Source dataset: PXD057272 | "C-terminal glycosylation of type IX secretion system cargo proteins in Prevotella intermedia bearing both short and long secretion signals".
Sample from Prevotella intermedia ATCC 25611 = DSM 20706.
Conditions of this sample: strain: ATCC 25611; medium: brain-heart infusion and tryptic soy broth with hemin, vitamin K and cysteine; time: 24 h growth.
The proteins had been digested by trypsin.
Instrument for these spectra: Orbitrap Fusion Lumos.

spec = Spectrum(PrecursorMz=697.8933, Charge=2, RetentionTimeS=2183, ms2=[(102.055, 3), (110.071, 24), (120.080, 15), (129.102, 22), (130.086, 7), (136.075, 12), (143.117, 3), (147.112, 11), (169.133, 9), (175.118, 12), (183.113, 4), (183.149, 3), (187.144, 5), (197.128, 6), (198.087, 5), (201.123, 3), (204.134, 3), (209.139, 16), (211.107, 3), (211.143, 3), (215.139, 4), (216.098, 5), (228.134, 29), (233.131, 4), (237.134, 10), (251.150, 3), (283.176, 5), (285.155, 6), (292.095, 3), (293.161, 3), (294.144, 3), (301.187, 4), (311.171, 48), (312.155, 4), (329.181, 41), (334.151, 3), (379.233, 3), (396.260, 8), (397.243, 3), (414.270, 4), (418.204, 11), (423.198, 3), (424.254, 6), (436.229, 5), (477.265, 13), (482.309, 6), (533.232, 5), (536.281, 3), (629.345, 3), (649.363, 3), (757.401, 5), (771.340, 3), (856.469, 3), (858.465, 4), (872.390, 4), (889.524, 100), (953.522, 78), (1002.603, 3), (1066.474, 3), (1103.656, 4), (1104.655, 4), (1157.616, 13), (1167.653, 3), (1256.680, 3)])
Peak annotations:
175.118	y1
482.309	y4
629.345	y5
757.401	y6
856.469	y7
953.522	y8
477.265	y8 2+
1167.653	y10
228.134	b2
329.181	b3
889.524	y8-CH4SO
1002.603	y9-CH4SO
1103.656	y10-CH4SO
211.107	b2-NH3
311.171	b3-H2O
312.155	b3-NH3
424.254	b4-H2O
301.187	a3
1104.655	y10-CH4SO M+1
Candidate: LNTIPVQM[Oxidation]PPLR - almost certain
Modifications: oxidation on M8
Calculated monoisotopic mass: 1393.7752 Da
Matched intensity: 57%
Backbone bonds with an ion: 8 of 11
Measured neutral mass: 1393.772 Da
Residues whose order the peaks leave open: L1-N2, P9-L11